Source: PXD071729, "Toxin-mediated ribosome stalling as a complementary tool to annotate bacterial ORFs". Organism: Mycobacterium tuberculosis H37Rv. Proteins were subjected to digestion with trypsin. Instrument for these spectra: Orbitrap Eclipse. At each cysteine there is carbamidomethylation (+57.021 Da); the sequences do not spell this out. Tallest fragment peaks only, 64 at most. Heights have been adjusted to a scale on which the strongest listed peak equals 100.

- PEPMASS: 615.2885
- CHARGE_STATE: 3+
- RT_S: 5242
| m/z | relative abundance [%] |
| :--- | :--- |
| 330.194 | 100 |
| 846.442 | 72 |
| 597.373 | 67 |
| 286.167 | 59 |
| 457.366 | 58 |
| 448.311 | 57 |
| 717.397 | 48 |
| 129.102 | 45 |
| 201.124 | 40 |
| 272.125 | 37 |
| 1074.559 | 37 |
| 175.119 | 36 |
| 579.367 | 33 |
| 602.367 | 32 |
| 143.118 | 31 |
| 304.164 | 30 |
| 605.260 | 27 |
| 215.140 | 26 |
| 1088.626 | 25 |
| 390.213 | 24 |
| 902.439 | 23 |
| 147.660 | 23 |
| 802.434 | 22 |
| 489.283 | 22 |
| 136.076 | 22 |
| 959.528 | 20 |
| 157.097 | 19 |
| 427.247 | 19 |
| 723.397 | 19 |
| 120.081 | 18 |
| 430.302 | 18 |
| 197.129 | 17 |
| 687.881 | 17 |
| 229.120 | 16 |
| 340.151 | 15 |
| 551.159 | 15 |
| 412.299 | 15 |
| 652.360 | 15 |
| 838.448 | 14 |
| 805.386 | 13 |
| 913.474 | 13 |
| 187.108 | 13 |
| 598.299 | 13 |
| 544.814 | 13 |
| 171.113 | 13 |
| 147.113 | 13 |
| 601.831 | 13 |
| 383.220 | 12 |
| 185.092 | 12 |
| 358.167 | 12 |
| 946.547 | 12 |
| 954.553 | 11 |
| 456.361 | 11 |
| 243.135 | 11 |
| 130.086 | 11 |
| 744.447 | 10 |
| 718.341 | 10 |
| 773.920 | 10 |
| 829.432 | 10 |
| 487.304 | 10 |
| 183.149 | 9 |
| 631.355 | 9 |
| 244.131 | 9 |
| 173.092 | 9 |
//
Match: EIDILENDPSLDADER (confidence 90%)
Formula: C76H122N20O33
Error: -2.5 ppm
Matched intensity: 13%
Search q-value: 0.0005
Protein match: ESX-1 secretion-associated protein EspK (espK, P9WJC1)
Location: 119-134
Species: Mycobacterium tuberculosis
Fragment annotation: 175.119 y1 | 304.164 y2 | 605.260 y5 | 718.341 y6 | 805.386 y7 | 902.439 y8 | 243.135 b2 | 358.167 b3 | 340.151 b3-H2O | 215.140 a2
Apparently also in the isolation window: GVDIEDLVSQR/2 at m/z 615.82, with 157.097 b2 | 272.125 b3 | 390.213 y3 | 489.283 y4 | 602.367 y5 | 717.397 y6 | 846.442 y7 | 959.528 y8